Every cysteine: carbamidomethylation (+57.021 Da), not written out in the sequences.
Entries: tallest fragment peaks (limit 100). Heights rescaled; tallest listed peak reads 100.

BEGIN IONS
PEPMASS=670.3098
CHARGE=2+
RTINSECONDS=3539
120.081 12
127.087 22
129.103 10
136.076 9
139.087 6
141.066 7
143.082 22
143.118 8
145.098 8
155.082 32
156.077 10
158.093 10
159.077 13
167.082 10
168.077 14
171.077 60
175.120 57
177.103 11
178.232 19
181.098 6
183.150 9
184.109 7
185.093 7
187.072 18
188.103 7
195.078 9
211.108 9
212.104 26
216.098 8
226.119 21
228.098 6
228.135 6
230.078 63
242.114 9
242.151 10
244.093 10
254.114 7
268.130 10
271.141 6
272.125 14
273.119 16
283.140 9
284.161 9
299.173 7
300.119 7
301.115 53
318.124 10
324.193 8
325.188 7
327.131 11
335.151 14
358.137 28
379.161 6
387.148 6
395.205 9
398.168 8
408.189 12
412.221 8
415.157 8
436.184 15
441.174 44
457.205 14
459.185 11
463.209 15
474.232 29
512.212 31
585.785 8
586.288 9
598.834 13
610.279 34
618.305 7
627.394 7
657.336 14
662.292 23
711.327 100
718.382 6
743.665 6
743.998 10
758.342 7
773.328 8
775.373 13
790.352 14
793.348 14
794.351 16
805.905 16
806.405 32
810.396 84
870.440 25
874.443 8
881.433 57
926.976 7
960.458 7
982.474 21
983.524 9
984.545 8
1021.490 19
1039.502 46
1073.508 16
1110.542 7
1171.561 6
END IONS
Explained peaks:
ion	m/z
y1 +R	175.120
y2 +C	335.151
y3 +Q	463.209
y4 +F	610.279
y5 +T	711.327
y6 +V	810.396
y7 +A	881.433
y8 +T	982.474
y9 +G	1039.502
y10 +A	1110.542
b2 +(carb)-AD	230.078
b3 +A	301.115
b4 +G	358.137
b5 +T	459.185
y1-NH3	158.093
y2-NH3	318.124
y9-H2O	1021.490
b5-H2O	441.174
b6-H2O	512.212
a3	273.119
GT-H2O internal	141.066
GT internal	159.077
DA internal	187.072
DAG internal	244.093
immonium F	120.081
Candidate sequences: {"(carb)-ADAGTAVTFQCR": 0.90}
Chemical formula: C54H86N18O20S | Mass error: +4.8 ppm | Backbone bonds with an ion: 10 of 11 | Protein's organism: Homo sapiens | Residues the ladder does not order: A1-D2

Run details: Organism(s): Homo sapiens. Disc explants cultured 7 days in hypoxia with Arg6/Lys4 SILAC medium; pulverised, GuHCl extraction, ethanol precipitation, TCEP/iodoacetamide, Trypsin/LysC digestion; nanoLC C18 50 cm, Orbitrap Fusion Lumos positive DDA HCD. The sample: material: annulus fibrosus; clinical group: adolescent idiopathic scoliosis (young, non-degenerated); treatment: ex vivo explant culture with heavy arginine and lysine in hypoxia (1% oxygen); time: 7 days; medium: arginine- and lysine-free alpha-MEM with 10% dialysed FBS, Arg6 and Lys4. The digest was prepared with trypsin. Acquisition: HCD on Orbitrap Fusion Lumos.